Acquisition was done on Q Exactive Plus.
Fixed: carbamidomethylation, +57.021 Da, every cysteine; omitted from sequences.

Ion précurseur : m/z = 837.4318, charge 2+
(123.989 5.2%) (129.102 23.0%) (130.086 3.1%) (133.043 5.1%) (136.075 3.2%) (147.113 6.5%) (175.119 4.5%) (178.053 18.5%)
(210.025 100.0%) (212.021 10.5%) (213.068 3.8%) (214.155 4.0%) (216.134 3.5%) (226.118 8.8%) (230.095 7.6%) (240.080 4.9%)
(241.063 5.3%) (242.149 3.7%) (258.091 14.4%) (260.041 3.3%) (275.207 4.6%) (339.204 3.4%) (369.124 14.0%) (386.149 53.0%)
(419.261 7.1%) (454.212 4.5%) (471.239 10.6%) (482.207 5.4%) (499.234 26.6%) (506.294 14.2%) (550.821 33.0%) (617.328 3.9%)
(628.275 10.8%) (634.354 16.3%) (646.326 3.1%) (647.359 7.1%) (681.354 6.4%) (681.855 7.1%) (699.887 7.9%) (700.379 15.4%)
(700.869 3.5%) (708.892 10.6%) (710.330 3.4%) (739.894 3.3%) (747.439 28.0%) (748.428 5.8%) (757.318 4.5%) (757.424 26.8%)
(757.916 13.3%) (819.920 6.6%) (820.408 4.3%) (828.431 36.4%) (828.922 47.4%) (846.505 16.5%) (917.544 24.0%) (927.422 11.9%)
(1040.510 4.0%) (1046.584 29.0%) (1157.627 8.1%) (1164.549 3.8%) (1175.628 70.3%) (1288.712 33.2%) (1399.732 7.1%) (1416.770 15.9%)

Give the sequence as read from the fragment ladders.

The precursor sits at m/z 837.4318 with charge 2+, so the neutral mass is 1672.849 Da.

y ions: C-terminus first, starting mass water plus a proton (19.018):
y1 147.113: +128.095 = K
y2 275.207: +128.094 = K
y4 419.261: +144.054 = a gap that may be G + S (this step gives no order)
y5 506.294: +87.033 = S
y6 634.354: +128.060 = Q
y7 747.439: +113.085 = L/I
y8 846.505: +99.066 = V
y9 917.544: +71.039 = A
y10 1046.584: +129.040 = E
y11 1175.628: +129.044 = E
y12 1288.712: +113.084 = L/I
y13 1416.770: +128.058 = Q
From the last y ion to the whole peptide (MH+): 257.09 = a gap that may be C(+57.02) + P, or E + Q (this step gives no order)

b series, reading in from the N-terminus, initial value a proton (1.007):
b2 258.091: +257.084 = a gap that may be C(+57.02) + P, or E + Q (this step gives no order)
b3 386.149: +128.058 = Q
b4 499.234: +113.085 = L/I
b5 628.275: +129.041 = E
b6 757.318: +129.043 = E
b8 927.422: +170.104 = a gap that may be A + V, or G + L/I (this step gives no order)
b9 1040.510: +113.088 = L/I

These steps get as far as [gap 257.084]QLEEAVLQS[gap 144.054]KK, leaving the gaps open. Mass does not tell L from I, so L stands for either.

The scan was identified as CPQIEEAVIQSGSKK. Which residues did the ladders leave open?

257.084 Da is C[Carbamidomethyl]P, whose residues add up to 257.083.
144.054 Da is GS, whose residues add up to 144.053.
Its calculated mass is 1672.845 Da, and the precursor gives 1672.849.

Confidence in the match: near certain
Explained peaks:
- y1, 147.113
- y2, 275.207
- y4, 419.261
- y5, 506.294
- y6, 634.354
- y7, 747.439
- y8, 846.505
- y9, 917.544
- y10, 1046.584
- y11, 1175.628
- y12, 1288.712
- y13, 1416.770
- y13++, 708.892
- b2, 258.091
- b3, 386.149
- b4, 499.234
- b5, 628.275
- b6, 757.318
- b8, 927.422
- b9, 1040.510
- y1-H2O, 129.102
- y1-NH3, 130.086
- y6-NH3, 617.328
- y11-H2O, 1157.627
- y13-NH3, 1399.732
- y13-H2O++, 699.887
- y13-NH3++, 700.379
- b2-H2O, 240.080
- b3-NH3, 369.124
- b4-NH3, 482.207
- a1, 133.043
- a2, 230.095
- a4, 471.239
- p-H2O++, 828.431
- p-NH3++, 828.922
- internal QI-CO, 214.155
- internal SK, 216.134
- internal PQ, 226.118
- internal QI, 242.149
- internal PQI, 339.204
- y13-NH3++ 13C, 700.869